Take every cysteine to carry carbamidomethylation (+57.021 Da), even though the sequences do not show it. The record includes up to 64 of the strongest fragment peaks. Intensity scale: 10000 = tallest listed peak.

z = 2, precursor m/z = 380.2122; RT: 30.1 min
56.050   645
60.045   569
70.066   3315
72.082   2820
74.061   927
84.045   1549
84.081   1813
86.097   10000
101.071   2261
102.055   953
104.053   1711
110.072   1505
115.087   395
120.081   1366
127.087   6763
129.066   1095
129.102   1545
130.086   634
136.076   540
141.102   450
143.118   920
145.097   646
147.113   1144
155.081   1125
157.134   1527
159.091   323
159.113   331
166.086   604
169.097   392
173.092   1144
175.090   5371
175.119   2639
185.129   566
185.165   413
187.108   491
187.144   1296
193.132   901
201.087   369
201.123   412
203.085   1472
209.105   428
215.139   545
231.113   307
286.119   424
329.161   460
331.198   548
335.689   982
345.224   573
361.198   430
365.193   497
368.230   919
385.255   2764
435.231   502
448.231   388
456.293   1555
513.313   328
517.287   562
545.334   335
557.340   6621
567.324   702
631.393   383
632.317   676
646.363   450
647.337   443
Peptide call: AMTAPLR - fairly high, 95%
Chemical formula: C32H58N10O9S | Monoisotopic mass: 758.4109 Da | Error: -1.4 ppm | Share of listed intensity explained: 50% | Protein match: Pyridoxamine 5'-phosphate oxidase (LMG27198_42430, A0A9W6GYG5) | Location: 181-187 | Neutral mass: 758.410 Da | Residues whose order the peaks leave open: A1-M2, P5-L6
Matched peaks: 86.097 immonium L/I, 557.340 y5, 175.090 a2, 70.066 immonium P, 385.255 y3, 175.119 y1, 104.053 immonium M, 456.293 y4, 203.085 b2, 173.092 internal TA, 155.081 internal TA-H2O, 335.689 y6-H2O++, 74.061 immonium T, 368.230 y3-NH3, 145.097 internal TA-CO, 141.102 internal AP-CO, 286.119 b3-H2O, 169.097 internal AP

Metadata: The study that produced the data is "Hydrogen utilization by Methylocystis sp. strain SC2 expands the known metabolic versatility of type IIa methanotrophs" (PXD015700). Sample: Methylocystis hydrogenophila. Sample details: strain: SC2; material: cells. Proteolysis: trypsin. Instrument | Q Exactive.